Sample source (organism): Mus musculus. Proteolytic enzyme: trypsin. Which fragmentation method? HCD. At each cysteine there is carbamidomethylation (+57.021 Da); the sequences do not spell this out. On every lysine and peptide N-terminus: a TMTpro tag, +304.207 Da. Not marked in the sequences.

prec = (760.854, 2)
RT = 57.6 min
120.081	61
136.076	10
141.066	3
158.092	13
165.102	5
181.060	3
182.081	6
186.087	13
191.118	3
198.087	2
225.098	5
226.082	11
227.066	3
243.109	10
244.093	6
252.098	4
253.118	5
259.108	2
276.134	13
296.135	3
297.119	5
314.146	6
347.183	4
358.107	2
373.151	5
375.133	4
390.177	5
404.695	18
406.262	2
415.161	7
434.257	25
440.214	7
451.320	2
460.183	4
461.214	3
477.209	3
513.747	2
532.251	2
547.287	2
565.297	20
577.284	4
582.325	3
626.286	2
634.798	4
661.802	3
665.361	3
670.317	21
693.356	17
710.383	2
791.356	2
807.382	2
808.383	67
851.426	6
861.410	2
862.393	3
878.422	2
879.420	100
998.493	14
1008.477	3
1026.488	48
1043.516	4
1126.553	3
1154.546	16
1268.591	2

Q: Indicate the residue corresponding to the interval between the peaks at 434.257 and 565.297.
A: Observed 131.040, residue mass 131.040, matched to methionine (M).

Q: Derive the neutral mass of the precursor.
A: 1519.693 Da [(m/z − 1.00728) × 2].

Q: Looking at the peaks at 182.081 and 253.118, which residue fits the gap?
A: The gap comes to 71.037. The residue that fits is alanine (A), residue mass 71.037.

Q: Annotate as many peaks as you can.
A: b5 879.420, b4 808.383, imm. F 120.081, b6 1026.488, b1 434.257, b2 565.297, b3 693.356, b7 1154.546, a6 998.493, int(NA-CO) 158.092, int(NA) 186.087, int(FQ) 276.134, int(QN) 243.109, imm. Y 136.076, a5 851.426, int(QD) 244.093, y1 182.081, int(QNA) 314.146, y2 253.118, int(FQN) 390.177, int(MQD) 375.133, y4-H2O 477.209, int(AFQN) 461.214, b6-H2O 1008.477, b5-NH3 862.393, a7 1126.553, a3 665.361, b2-H2O 547.287, a1 406.262, b4-NH3 791.356, b8 1268.591, b5-H2O 861.410

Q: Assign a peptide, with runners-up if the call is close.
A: EMQDAFQNAY, very high

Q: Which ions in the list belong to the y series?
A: y1 and y2.

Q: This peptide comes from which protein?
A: Sodium/potassium-transporting ATPase subunit alpha-2 (Atp1a2, Q6PIE5), residues 530 to 539.